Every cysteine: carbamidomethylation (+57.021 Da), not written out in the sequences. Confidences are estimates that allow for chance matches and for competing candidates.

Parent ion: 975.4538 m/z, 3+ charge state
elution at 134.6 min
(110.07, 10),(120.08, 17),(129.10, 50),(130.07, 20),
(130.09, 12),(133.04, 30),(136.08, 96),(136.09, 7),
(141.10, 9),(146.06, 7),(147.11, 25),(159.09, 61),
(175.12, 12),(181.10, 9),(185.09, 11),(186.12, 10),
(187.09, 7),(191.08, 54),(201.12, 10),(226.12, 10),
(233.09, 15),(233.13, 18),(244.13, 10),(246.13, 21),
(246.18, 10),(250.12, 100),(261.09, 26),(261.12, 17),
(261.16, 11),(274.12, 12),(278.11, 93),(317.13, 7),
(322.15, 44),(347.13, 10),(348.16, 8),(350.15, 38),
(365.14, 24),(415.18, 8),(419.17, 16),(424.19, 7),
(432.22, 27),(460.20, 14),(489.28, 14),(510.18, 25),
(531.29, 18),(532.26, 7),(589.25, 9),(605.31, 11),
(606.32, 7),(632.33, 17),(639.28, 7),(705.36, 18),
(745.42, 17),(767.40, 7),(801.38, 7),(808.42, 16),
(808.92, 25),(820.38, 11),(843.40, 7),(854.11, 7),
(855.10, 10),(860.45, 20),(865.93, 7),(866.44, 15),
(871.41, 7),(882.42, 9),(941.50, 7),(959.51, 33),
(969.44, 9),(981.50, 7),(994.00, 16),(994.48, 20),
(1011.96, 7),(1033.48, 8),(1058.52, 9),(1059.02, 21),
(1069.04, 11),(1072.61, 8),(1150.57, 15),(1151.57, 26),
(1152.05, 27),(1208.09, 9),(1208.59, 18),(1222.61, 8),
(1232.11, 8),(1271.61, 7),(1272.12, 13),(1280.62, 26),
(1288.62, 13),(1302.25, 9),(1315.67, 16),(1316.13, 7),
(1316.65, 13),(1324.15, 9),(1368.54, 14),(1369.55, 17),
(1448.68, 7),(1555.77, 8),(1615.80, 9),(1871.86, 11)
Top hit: YWCLWEGAQN[Deamidated]GRCPLLVDSEGWVK, confident
Modifications: deamidation on N10
Molecular formula: C132H190N34O38S2
Precursor error: -0.9 ppm
Intensity explained: 35%
Cleavages seen: 12 of 23
Protein match: Polymeric immunoglobulin receptor (PIGR, P01833)
Position in protein: 383-406
Taxon: Homo sapiens
Observed mass: 2923.340 Da
Ions assigned: y(1) (147.11), y(2) (246.18), y(4) (489.28), y(6) (705.36), y(7) (820.38), y(14) (1615.80), y(14)^2 (808.42), y(15)^2 (865.93), y(18)^2 (994.00), y(19)^2 (1058.52), y(20)^2 (1151.57), y(21)^2 (1208.09), b(2) (350.15), b(3) (510.18), y(1)-H2O (129.10), y(1)-NH3 (130.09), a(2) (322.15), parent-H2O^3 (969.44), int. CLWE (589.25), imm C(cam) (133.04), imm Y (136.08), imm W (159.09), y(14)^2 iso1 (808.92), y(19)^2 iso1 (1059.02), y(21)^2 iso1 (1208.59)

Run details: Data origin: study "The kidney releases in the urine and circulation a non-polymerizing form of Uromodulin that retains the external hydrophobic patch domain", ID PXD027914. The sample was prepared from Homo sapiens. The sample: material: urine; method: Orbitrap Exploris 480, FAIMS 3 compensation voltages, 180 min gradient. Proteolysis was carried out with trypsin. Which fragmentation method? HCD.